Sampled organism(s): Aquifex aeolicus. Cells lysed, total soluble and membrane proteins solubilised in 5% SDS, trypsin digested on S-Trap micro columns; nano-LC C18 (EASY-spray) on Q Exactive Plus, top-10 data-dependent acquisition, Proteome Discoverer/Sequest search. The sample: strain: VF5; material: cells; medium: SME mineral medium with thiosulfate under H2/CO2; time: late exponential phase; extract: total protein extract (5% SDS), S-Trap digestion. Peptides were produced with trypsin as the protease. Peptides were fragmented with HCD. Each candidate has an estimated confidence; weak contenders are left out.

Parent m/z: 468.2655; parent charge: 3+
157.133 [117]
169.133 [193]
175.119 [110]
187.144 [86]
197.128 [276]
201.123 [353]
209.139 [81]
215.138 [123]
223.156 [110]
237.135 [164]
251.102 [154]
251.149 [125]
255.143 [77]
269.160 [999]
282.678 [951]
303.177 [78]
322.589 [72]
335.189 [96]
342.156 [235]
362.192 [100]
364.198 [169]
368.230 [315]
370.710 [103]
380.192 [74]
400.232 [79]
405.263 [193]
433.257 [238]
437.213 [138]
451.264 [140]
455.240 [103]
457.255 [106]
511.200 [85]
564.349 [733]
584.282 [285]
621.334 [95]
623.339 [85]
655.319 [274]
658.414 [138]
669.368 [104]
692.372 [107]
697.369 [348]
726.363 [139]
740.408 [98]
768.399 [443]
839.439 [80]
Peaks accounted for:
* 269.160 = y2 +HI
* 368.230 = y3 +V
* 564.349 = y5 +PV
* 282.678 = y5++
* 342.156 = b3 +FGH
* 455.240 = b4 +I
* 584.282 = b5 +E
* 697.369 = b6 +L
* 768.399 = b7 +A
* 839.439 = b8 +A
* 251.149 = y2-H2O
* 669.368 = a6
* 740.408 = a7
* 169.133 = int(PV-CO)
* 197.128 = int(PV)
* 209.139 = int(VH-CO)
* 237.135 = int(VH)
* 380.192 = int(HIE)
* 433.257 = int(PVVH)
* 437.213 = int(GHIE)
Candidates:
1) FGHIELAAPVVHI (99%)
PTMs: none
Chemical formula: C67H103N17O16
Calculated monoisotopic mass: 1401.7769 Da
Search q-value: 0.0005
Specificity: one end was not made by the enzyme